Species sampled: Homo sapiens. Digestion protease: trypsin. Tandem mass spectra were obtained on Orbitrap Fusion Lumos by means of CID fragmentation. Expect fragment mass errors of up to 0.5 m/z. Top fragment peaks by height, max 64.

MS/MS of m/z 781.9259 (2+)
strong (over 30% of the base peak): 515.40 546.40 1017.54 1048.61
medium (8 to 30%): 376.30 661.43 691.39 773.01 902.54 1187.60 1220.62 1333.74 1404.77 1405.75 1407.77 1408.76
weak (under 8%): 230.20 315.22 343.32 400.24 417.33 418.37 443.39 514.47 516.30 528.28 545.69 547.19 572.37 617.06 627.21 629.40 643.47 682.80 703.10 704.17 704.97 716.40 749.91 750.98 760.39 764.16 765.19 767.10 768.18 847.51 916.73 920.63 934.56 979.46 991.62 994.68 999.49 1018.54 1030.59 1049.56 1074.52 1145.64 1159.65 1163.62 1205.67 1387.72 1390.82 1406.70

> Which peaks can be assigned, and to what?
315.22 a1, 343.32 b1, 376.30 y1, 400.24 b2, 515.40 b3, 516.30 b3 M+1, 546.40 y3, 572.37 b4, 629.40 b5, 643.47 y4-H2O, 661.43 y4, 716.40 b6, 773.01 parent-H2O++, 847.51 y6, 902.54 b8, 934.56 y7, 991.62 y8, 999.49 b9-H2O, 1017.54 b9, 1018.54 b9 M+1, 1030.59 y9-H2O, 1048.61 y9, 1049.56 y9 M+1, 1074.52 b10, 1145.64 y10-H2O, 1159.65 a11, 1163.62 y10, 1187.60 b11, 1220.62 y11

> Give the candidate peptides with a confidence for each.
(tmt)-LGDGGSGEDGLK(tmt)
Confidence in the match: 0.99
Not ruled out: none found

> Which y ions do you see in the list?
y1, y3, y4, y6, y7, y8, y9, y10 and y11.